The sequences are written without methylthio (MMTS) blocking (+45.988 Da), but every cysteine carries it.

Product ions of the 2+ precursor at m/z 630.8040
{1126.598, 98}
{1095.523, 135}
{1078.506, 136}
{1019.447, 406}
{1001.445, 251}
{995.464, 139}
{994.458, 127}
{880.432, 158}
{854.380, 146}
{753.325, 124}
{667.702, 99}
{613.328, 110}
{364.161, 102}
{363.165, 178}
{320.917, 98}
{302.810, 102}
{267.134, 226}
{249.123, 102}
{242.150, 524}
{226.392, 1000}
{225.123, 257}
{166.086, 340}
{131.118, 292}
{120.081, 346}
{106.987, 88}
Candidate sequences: {"LQPHEFQGGTF": "90%"}
Precursor mass error: -0.0 ppm
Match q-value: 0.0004
Observed mass: 1259.593 Da
Order not shown by the fragments: L1-Q2, P3-Q7
Ion assignments: 120.081 (immonium F), 166.086 (y1), 225.123 (b2-NH3), 242.150 (b2), 249.123 (y2-H2O), 267.134 (y2), 363.165 (y4-H2O), 364.161 (internal PHE), 880.432 (b7), 1001.445 (y9-H2O), 1095.523 (b10)

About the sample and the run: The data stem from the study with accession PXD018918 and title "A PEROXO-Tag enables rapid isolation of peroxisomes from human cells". The biological source of the sample is Homo sapiens. Sample conditions: strain: HEK293T; material: whole-cell lysate; extract: none (whole-cell digest); pool: Control-PEROXO and HA-PEROXO cells combined, high pH fractionated. Cleavage enzyme: trypsin. The experiment used Q Exactive HF-X as its mass spectrometer.